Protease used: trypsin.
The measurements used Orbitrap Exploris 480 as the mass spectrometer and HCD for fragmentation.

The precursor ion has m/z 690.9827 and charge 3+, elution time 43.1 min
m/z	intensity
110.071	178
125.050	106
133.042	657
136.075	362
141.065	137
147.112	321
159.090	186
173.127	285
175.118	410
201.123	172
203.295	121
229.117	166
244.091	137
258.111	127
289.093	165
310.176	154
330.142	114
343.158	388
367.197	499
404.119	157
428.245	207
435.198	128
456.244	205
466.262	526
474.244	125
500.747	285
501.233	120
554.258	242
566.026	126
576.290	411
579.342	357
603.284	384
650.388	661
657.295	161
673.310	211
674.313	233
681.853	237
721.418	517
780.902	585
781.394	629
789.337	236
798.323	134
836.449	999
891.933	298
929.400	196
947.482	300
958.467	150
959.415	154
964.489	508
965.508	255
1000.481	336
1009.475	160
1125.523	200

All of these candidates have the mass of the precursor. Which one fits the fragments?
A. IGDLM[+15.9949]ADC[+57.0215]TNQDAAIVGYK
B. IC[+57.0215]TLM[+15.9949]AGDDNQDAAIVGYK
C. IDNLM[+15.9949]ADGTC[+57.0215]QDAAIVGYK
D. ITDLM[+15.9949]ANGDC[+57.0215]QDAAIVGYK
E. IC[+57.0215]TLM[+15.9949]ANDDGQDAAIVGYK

C

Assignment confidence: 0.99
Peak labels:
147.11 → y1
310.18 → y2
367.20 → y3
466.26 → y4
579.34 → y5
650.39 → y6
721.42 → y7
836.45 → y8
229.12 → b2
343.16 → b3
456.24 → b4
603.28 → b5
674.31 → b6
789.34 → b7
947.48 → y9-NH3
474.24 → y9-NH3++
554.26 → y10-NH3++
657.30 → b6-NH3
929.40 → b9-H2O
201.12 → a2
244.09 → int. QD
289.09 → int. C[+57.0215]Q
404.12 → int. C[+57.0215]QD
133.04 → imm C(cam)
136.08 → imm Y